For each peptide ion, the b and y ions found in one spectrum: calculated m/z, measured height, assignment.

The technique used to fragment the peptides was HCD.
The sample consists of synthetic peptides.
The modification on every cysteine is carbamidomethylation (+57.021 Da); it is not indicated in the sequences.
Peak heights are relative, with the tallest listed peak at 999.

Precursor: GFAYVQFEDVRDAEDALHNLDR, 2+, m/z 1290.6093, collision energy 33
ion at 175.119, 803 y1
ion at 205.097, 106 b2
ion at 276.134, 286 b3
ion at 290.146, 47 y2
ion at 403.230, 45 y3
ion at 439.198, 97 b4
ion at 517.273, 63 y4
ion at 538.266, 104 b5
ion at 654.332, 111 y5
ion at 666.325, 36 b6
ion at 762.382, 999 y13^2
ion at 767.416, 45 y6
ion at 819.895, 78 y14^2
ion at 838.453, 829 y7
ion at 884.416, 39 y15^2
ion at 953.480, 103 y8
ion at 957.951, 38 y16^2
ion at 1057.463, 69 b9
ion at 1082.522, 60 y9
ion at 1089.498, 49 b19^2
ion at 1153.560, 321 y10
ion at 1203.553, 47 b21^2
ion at 1268.587, 140 y11
ion at 1312.632, 59 b11
ion at 1427.659, 198 b12
ion at 1523.756, 72 y13
ion at 1627.739, 61 b14
ion at 1742.766, 437 b15
ion at 1926.887, 57 b17

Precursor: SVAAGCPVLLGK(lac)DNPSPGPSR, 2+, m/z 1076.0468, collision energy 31
ion at 175.119, 166 y1
ion at 187.108, 98 b2
ion at 258.145, 285 b3
ion at 262.151, 16 y2
ion at 329.182, 220 b4
ion at 359.204, 22 y3
ion at 386.203, 131 b5
ion at 416.225, 16 y4
ion at 513.278, 492 y5
ion at 600.310, 72 y6
ion at 648.831, 38 y12^2
ion at 697.363, 257 y7
ion at 705.373, 48 y13^2
ion at 727.869, 31 b14^2
ion at 742.355, 12 b8
ion at 803.433, 179 y15^2
ion at 811.406, 290 y8
ion at 855.439, 20 b9
ion at 911.959, 69 y17^2
ion at 926.433, 67 y9
ion at 947.478, 60 y18^2
ion at 1025.545, 18 b11
ion at 1126.549, 105 y10
ion at 1183.570, 999 y11
ion at 1296.654, 467 y12
ion at 1409.738, 239 y13
ion at 1605.859, 547 y15

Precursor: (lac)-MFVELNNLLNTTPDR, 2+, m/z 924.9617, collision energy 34
ion at 175.119, 371 y1
ion at 204.069, 80 b1
ion at 290.146, 14 y2
ion at 351.137, 999 b2
ion at 387.199, 542 y3
ion at 450.206, 532 b3
ion at 488.246, 234 y4
ion at 579.248, 305 b4
ion at 579.299, 14 y10^2
ion at 589.294, 143 y5
ion at 692.332, 63 b5
ion at 703.337, 388 y6
ion at 816.421, 318 y7
ion at 920.418, 62 b7
ion at 929.505, 140 y8
ion at 1033.502, 105 b8
ion at 1043.548, 180 y9
ion at 1157.591, 417 y10
ion at 1270.675, 283 y11
ion at 1399.718, 269 y12
ion at 1498.786, 67 y13

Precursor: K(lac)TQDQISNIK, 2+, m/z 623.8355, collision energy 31
ion at 147.113, 471 y1
ion at 260.197, 214 y2
ion at 302.171, 629 b2
ion at 337.161, 10 b5^2
ion at 351.711, 5 y6^2
ion at 374.240, 213 y3
ion at 393.703, 5 b6^2
ion at 430.230, 196 b3
ion at 437.219, 23 b7^2
ion at 461.272, 777 y4
ion at 473.254, 30 y8^2
ion at 494.241, 36 b8^2
ion at 523.777, 61 y9^2
ion at 545.257, 159 b4
ion at 550.783, 6 b9^2
ion at 574.356, 259 y5
ion at 673.315, 168 b5
ion at 702.414, 275 y6
ion at 786.399, 56 b6
ion at 817.441, 650 y7
ion at 873.431, 11 b7
ion at 945.500, 999 y8
ion at 987.474, 33 b8
ion at 1046.548, 630 y9
ion at 1100.558, 27 b9

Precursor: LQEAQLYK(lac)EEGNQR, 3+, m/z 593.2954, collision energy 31
ion at 175.119, 616 y1
ion at 242.150, 619 b2
ion at 371.193, 203 b3
ion at 417.220, 137 y3
ion at 442.230, 319 b4
ion at 466.725, 156 y7^2
ion at 474.242, 861 y4
ion at 523.779, 59 b8^2
ion at 548.257, 204 y8^2
ion at 570.288, 290 b5
ion at 603.284, 737 y5
ion at 604.799, 22 y9^2
ion at 668.828, 60 y10^2
ion at 683.372, 156 b6
ion at 732.327, 999 y6
ion at 846.436, 146 b7
ion at 932.443, 528 y7
ion at 1095.506, 85 y8
ion at 1208.591, 44 y9

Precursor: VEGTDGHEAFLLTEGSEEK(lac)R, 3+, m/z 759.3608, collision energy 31
ion at 175.119, 236 y1
ion at 229.118, 214 b2
ion at 286.140, 36 b3
ion at 317.164, 43 y4^2
ion at 348.651, 7 b7^2
ion at 360.680, 18 y5^2
ion at 375.235, 193 y2
ion at 389.190, 7 y6^2
ion at 413.172, 19 b8^2
ion at 448.691, 52 b9^2
ion at 453.712, 26 y7^2
ion at 502.214, 22 b5
ion at 504.236, 13 y8^2
ion at 504.278, 199 y3
ion at 522.225, 95 b10^2
ion at 559.236, 2 b6
ion at 560.778, 53 y9^2
ion at 578.767, 66 b11^2
ion at 617.320, 18 y10^2
ion at 633.320, 100 y4
ion at 635.309, 24 b12^2
ion at 685.833, 20 b13^2
ion at 696.295, 54 b7
ion at 720.352, 228 y5
ion at 777.374, 999 y6
ion at 825.337, 49 b8
ion at 859.423, 10 y14^2
ion at 887.934, 7 y15^2
ion at 896.374, 92 b9
ion at 906.416, 545 y7
ion at 951.424, 17 b18^2
ion at 1007.464, 550 y8
ion at 1024.482, 87 y18^2
ion at 1043.443, 371 b10
ion at 1051.482, 7 b19^2
ion at 1089.003, 37 y19^2
ion at 1120.548, 128 y9
ion at 1156.527, 394 b11
ion at 1233.632, 18 y10
ion at 1269.611, 127 b12
ion at 1380.701, 9 y11
ion at 1451.738, 12 y12
ion at 1556.723, 2 b15

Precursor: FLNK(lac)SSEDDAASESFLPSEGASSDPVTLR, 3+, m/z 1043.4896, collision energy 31
ion at 175.119, 204 y1
ion at 261.160, 55 b2
ion at 288.203, 36 y2
ion at 293.190, 8 y5^2
ion at 375.203, 54 b3
ion at 389.251, 75 y3
ion at 554.743, 39 b9^2
ion at 566.286, 6 y11^2
ion at 575.319, 130 b4
ion at 585.372, 479 y5
ion at 590.262, 247 b10^2
ion at 625.780, 95 b11^2
ion at 658.328, 512 y13^2
ion at 662.351, 65 b5
ion at 669.296, 42 b12^2
ion at 700.399, 43 y6
ion at 714.870, 139 y14^2
ion at 733.818, 50 b13^2
ion at 749.383, 3 b6
ion at 777.334, 22 b14^2
ion at 787.431, 74 y7
ion at 874.463, 295 y8
ion at 878.425, 32 b7
ion at 907.410, 4 b16^2
ion at 945.500, 70 y9
ion at 993.452, 25 b8
ion at 1002.521, 246 y10
ion at 1108.479, 49 b9
ion at 1131.564, 120 y11
ion at 1179.516, 141 b10
ion at 1218.596, 60 y12
ion at 1250.554, 133 b11
ion at 1315.649, 999 y13
ion at 1337.586, 23 b12
ion at 1428.733, 123 y14
ion at 1434.655, 3 y27^2
ion at 1553.660, 15 b14
ion at 1575.801, 4 y15
ion at 1813.813, 9 b16
ion at 1878.908, 4 y18